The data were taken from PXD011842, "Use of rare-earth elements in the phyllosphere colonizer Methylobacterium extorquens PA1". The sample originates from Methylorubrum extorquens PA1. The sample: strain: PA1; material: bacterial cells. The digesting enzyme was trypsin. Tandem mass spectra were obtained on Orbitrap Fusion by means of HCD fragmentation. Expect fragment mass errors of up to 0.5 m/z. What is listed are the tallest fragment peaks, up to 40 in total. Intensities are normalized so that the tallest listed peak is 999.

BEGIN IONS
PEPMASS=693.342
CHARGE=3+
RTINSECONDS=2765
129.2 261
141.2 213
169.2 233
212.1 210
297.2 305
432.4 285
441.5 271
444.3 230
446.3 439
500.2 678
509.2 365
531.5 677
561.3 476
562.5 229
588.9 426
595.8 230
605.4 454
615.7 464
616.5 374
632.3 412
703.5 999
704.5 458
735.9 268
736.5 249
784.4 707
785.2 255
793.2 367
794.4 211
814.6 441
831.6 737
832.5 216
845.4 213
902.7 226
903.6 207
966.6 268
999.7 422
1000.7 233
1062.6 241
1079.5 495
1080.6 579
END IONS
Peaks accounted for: {"y4+": 446.3, "y5+": 561.3, "y6+": 632.3, "y7+": 703.5, "y8+": 831.6, "y9+": 902.7, "y10+": 999.7, "y10++": 500.2, "b4+": 605.4, "b5+": 736.5, "b6+": 793.2, "b9+": 1079.5, "b10++": 588.9, "b16++": 845.4, "b9-H2O++": 531.5, "y5+ M+1": 562.5, "y7+ M+1": 704.5, "b6+ M+1": 794.4, "y8+ M+1": 832.5, "y10+ M+1": 1000.7}
Peptide candidates:
1. [+57.0215]-YREVMGATNPAQAADGTIR (prob. 55%)
Neutral mass: 2077.004 Da